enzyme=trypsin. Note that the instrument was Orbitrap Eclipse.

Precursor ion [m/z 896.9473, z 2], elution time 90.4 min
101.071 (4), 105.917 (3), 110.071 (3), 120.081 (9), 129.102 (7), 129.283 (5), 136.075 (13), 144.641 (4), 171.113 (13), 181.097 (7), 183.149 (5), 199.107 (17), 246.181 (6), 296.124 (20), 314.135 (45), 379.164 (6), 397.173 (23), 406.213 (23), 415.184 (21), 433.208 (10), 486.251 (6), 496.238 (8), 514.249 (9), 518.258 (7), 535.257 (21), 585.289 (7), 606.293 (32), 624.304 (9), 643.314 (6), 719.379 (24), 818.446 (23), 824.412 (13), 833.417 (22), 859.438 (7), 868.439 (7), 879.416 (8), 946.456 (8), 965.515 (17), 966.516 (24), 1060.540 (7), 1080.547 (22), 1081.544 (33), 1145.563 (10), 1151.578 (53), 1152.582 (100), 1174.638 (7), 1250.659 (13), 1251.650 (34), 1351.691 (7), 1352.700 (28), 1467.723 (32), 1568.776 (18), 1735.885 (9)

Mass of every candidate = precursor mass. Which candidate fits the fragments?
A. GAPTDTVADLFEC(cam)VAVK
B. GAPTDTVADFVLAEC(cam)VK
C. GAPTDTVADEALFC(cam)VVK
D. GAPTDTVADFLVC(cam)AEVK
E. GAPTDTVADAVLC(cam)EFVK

GAPTDTVADFVLAEC(cam)VK, candidate B.

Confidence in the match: confident
Identified fragments: 1151.578 -> y10+, 314.135 -> internal PTD, 606.293 -> y5+, 719.379 -> y6+, 818.446 -> y7+, 406.213 -> y3+, 1080.547 -> y9+, 415.184 -> internal PTDT, 535.257 -> y4+, 296.124 -> internal PTD-H2O, 965.515 -> y8+, 1250.659 -> y11+, 824.412 -> y15-NH3++, 433.208 -> internal VADF, 1735.885 -> y16+, 120.081 -> F immonium, 514.249 -> internal PTDTV, 624.304 -> b7-H2O+, 1351.691 -> y12+, 129.102 -> y1-H2O+, 859.438 -> y16-H2O++, 868.439 -> y16++, 585.289 -> internal PTDTVA, 246.181 -> y2+, 101.071 -> a2+